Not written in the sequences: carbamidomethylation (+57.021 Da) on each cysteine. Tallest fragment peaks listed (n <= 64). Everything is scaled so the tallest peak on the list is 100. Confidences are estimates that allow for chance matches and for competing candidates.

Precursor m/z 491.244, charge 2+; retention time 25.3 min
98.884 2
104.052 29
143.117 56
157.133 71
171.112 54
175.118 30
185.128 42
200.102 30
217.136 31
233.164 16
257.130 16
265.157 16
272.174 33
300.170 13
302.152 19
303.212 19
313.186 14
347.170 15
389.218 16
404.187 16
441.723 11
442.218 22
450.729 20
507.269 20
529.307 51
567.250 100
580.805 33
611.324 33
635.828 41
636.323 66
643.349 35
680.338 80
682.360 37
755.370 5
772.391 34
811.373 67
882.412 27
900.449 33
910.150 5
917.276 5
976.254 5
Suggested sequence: VAMLYNDR (confidence 99%)
Calculated monoisotopic mass: 980.4750 Da
Explained intensity: 38%
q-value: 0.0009
Taxon: Mycolicibacterium smegmatis
Neutral mass: 980.473 Da
Order not shown by the fragments: N6-D7
Peak annotations: 104.052 = immonium M; 143.117 = a2; 171.112 = b2; 175.118 = y1; 302.152 = b3; 404.187 = y3; 567.250 = y4; 680.338 = y5; 811.373 = y6; 882.412 = y7
Probable second peptide in the scan: LAQFLQENPERK/3 at m/z 491.60, with 185.128 = b2; 303.212 = y2; 313.186 = b3; 529.307 = y4; 643.349 = y5; 772.391 = y6; 900.449 = y7

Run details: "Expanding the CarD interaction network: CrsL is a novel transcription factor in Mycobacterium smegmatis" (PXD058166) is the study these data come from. Source species: Mycolicibacterium smegmatis. Proteolytic enzyme: trypsin. Which instrument and fragmentation? Orbitrap Fusion Lumos and HCD.